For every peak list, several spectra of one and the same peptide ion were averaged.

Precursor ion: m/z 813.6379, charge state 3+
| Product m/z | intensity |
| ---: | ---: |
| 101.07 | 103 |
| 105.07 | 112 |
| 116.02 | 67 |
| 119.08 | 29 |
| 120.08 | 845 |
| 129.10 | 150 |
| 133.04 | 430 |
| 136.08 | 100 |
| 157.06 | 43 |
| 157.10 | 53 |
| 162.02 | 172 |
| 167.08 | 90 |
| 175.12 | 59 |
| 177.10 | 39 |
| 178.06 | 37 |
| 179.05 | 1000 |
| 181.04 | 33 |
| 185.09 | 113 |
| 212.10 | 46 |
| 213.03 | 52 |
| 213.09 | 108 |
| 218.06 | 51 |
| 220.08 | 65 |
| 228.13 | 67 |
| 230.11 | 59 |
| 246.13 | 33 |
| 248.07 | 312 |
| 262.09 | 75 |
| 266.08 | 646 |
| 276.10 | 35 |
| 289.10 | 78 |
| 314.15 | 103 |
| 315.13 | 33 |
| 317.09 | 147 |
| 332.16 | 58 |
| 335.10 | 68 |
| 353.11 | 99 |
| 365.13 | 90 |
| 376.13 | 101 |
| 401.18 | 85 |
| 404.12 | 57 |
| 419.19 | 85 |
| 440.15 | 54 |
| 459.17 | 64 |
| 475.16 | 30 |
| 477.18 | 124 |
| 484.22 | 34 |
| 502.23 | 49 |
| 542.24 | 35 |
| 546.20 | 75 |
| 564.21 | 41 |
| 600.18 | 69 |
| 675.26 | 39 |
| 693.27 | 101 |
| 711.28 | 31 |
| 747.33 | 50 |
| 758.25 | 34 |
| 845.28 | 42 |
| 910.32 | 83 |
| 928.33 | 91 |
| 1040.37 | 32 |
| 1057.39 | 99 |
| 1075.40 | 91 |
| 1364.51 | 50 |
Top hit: SC(cam)QTSFC(cam)GFPSFSTSGTC(cam)SSSC(cam) (99%)
Mods: carbamidomethylation on C2, carbamidomethylation on C7, carbamidomethylation on C18 and carbamidomethylation on C22; Matched intensity: 76%; Bonds covered: 14 of 21; Protein: Keratin-associated protein 1-5 (KRTAP1-5, Q9BYS1); Protein positions: 39-60
Matched peaks: 101.07 is immonium Q | 120.08 is immonium F | 133.04 is immonium C(cam) | 157.10 is PS-CO internal | 167.08 is PS-H2O internal | 179.05 is y1+ | 185.09 is PS internal | 212.10 is QT-H2O internal | 218.06 is C(cam)G internal | 220.08 is a2+ | 230.11 is QT internal | 248.07 is b2+ | 262.09 is TC(cam) internal | 266.08 is y2+ | 289.10 is C(cam)Q internal | 314.15 is FPS-H2O internal | 332.16 is FPS internal | 335.10 is y3-H2O+ | 353.11 is y3+ | 365.13 is FC(cam)G internal | 376.13 is b3+ | 419.19 is PSFS internal | 440.15 is y4+ | 459.17 is b4-H2O+ | 477.18 is b4+ | 546.20 is b5-H2O+ | 564.21 is b5+ | 600.18 is y5+ | 693.27 is b6-H2O+ | 711.28 is b6+ | 758.25 is y7+ | 845.28 is y8+ | 910.32 is b8-H2O+ | 928.33 is b8+ | 1057.39 is b9-H2O+ | 1075.40 is b9+ | 1364.51 is y13+

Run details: The biological source of the sample is Homo sapiens. Fragmented by HCD.